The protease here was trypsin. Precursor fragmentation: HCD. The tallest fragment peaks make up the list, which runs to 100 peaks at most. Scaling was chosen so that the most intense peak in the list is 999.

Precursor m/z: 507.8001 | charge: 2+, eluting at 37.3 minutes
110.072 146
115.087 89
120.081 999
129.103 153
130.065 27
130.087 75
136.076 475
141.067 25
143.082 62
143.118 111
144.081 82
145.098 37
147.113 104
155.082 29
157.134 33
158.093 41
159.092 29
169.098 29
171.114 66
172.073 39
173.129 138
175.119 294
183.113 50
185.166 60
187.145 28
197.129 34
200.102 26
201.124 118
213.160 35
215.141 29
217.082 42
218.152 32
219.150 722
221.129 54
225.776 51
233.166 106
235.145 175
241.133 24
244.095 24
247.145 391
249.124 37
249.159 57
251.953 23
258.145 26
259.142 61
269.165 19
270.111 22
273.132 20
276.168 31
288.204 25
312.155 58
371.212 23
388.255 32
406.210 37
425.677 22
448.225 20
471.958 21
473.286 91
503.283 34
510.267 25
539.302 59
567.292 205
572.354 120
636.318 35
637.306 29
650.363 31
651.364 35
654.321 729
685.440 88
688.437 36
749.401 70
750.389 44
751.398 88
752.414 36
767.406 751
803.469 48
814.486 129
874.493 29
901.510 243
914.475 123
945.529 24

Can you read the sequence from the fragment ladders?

The precursor at m/z 507.8001 with charge 2+ has a neutral mass of 1013.586 Da.

y series, read from the C-terminus, beginning at water plus a proton (19.018):
y1 175.119: +156.101 = R
y2 288.204: +113.085 = L/I
y4 473.286: +185.082 = perhaps A + N, or G + Q (order unknown)
y5 572.354: +99.068 = V
y6 685.440: +113.086 = L/I
y7 814.486: +129.046 = E
y8 901.510: +87.024 = S
Step from the last y ion to MH+: 113.08 = L/I

That gives LSELV[185.082]LR; these steps do not settle the rest. I and L are not distinguished.

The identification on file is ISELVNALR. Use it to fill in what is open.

Gap 185.082 -> NA (185.080)
Calculated mass 1013.587 Da; observed 1013.586 Da.

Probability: 0.99
Annotation: 158.093 -> y1-NH3, 173.129 -> a2, 175.119 -> y1, 183.113 -> b2-H2O, 201.124 -> b2, 288.204 -> y2, 312.155 -> b3-H2O, 473.286 -> y4, 572.354 -> y5, 685.440 -> y6, 814.486 -> y7, 901.510 -> y8